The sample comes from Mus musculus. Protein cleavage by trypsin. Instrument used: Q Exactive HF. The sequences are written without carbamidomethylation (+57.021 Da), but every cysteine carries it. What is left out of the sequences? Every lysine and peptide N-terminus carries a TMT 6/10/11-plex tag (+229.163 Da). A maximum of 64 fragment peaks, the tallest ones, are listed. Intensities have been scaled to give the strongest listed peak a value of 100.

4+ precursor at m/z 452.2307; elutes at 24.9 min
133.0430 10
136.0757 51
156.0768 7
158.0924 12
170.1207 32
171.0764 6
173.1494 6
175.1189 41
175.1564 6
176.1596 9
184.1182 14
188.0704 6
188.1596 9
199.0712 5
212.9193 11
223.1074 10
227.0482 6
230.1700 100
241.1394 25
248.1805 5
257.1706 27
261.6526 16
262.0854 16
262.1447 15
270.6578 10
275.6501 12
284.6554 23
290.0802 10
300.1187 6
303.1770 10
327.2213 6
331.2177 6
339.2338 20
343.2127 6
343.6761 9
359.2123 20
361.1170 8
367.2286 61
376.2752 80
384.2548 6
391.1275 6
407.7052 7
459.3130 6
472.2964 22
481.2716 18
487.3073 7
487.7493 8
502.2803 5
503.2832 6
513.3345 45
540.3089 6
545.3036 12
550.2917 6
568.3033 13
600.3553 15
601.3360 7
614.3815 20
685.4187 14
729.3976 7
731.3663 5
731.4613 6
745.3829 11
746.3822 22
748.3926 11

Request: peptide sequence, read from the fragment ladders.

Precursor neutral mass is 1804.894 Da (m/z 452.2307, charge state 4+).

y series, read from the C-terminus, starting from water plus a proton (19.018):
y1 376.2752: +357.2574 = K(+229.16)
y2 513.3345: +137.0593 = H
y3 614.3815: +101.0470 = T
y4 685.4187: +71.0372 = A
From the final y ion to the full peptide (MH+): 1120.48 = a gap, not read here

Reading from the N-terminal end, the b series starts at a proton (1.007):
b1 367.2286: +366.2213 = H with the terminal +229.16
b2 481.2716: +114.0430 = N
b3 568.3033: +87.0317 = S
b4 731.3663: +163.0630 = Y

Between the cleavages of b 731.3663 and y 685.4187, by the precursor mass: 390.12 = a gap, not read here

These singly charged ions give only part of the sequence: HNSY[390.12]ATHK.

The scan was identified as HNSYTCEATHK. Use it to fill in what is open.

TC[+57.0215]E accounts for the 390.12 gap (calc. 390.121).
Its calculated mass is 1804.893 Da, and the precursor gives 1804.894.

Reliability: confident
Peak assignments: immonium C(cam) at 133.0430 | immonium Y at 136.0757 | b1 2+ at 184.1182 | tag ion at 230.1700 | b2 2+ at 241.1394 | y2 2+ at 257.1706 | internal-TC at 262.0854 | b3-H2O 2+ at 275.6501 | b3 2+ at 284.6554 | internal-CE at 290.0802 | a1 at 339.2338 | y4 2+ at 343.2127 | internal-CEA at 361.1170 | b1 at 367.2286 | y1 at 376.2752 | internal-TCE at 391.1275 | b5-H2O 2+ at 407.7052 | b2 at 481.2716 | y6 2+ at 487.7493 | y2 at 513.3345 | a3 at 540.3089 | b3-H2O at 550.2917 | b3 at 568.3033 | y3 at 614.3815 | y4 at 685.4187 | b4 at 731.3663